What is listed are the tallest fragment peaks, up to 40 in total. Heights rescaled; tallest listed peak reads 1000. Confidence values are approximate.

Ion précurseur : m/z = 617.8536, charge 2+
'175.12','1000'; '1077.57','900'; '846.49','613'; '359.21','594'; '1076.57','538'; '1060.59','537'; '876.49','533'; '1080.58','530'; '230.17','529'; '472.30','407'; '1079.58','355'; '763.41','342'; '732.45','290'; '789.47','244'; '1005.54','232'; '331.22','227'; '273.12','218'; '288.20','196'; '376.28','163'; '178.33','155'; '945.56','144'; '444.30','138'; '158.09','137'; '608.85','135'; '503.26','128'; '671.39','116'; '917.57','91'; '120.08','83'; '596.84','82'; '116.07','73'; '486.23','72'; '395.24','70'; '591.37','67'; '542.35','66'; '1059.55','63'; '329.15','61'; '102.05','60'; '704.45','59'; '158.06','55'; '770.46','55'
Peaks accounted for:
mz,ion
120.08,immonium F
158.09,y1-NH3
175.12,y1
230.17,tag ion
273.12,y2-NH3
329.15,int. GGVD
331.22,a1
359.21,b1
444.30,a2
472.30,b2
486.23,y5-NH3
503.26,y5
591.37,a3
608.85,prec-H2O++
704.45,a4
732.45,b4
763.41,y7
789.47,b5
846.49,b6
876.49,y8
917.57,a7
945.56,b7
1060.59,b8
Candidates, best first:
#1 (+229.16)-Q(+0.98)IFLGGVDR, probability 99%
Chemical formula: C53[13C]4H92N13[15N]O16
Error: +0.5 ppm
Bond coverage: 7 of 8
From protein: ADP/ATP translocase 1 (Slc25a4, P48962)
Organism: Mus musculus

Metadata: Organism(s): Mus musculus. Conditions of this sample: strain: C57BL/6J; material: quadriceps muscle; extract: TiO2 phosphopeptide enrichment (acetyl-lysine flow-through); sex: male; mixed groups: young, aged, aged + Corylin, pooled reference. The proteins had been digested by trypsin. Acquired on Orbitrap Fusion Lumos.